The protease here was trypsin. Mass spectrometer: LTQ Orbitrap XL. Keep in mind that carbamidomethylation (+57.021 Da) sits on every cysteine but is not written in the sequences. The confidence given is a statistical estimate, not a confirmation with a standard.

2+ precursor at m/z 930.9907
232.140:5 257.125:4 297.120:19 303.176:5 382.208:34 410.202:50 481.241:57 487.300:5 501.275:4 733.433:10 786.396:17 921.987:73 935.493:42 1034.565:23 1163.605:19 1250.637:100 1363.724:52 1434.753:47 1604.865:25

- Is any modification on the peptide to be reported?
  No reportable modification.

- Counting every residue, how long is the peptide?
  The peptide is 18 residues long.

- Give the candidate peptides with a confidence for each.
    QQGLALSEVSDFVALAGR - 99%

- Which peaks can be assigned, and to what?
  232.140 y2, 257.125 b2, 297.120 b3-NH3, 303.176 y3, 410.202 b4-NH3, 481.241 b5-NH3, 487.300 y5, 733.433 y7, 921.987 parent-H2O++, 935.493 y9, 1034.565 y10, 1163.605 y11, 1250.637 y12, 1363.724 y13, 1434.753 y14, 1604.865 y16

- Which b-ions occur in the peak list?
  b2.

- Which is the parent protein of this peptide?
  P-type Zn(2+) transporter (cadA-III, Q88CP1), residues 498 to 515.

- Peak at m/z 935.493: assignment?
  The ion y9 accounts for m/z 935.493: the last 9 residues (SDFVALAGR), charge 1+.

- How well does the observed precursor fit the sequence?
  The calculated value is m/z 930.9943, and the resulting error is -3.9 ppm.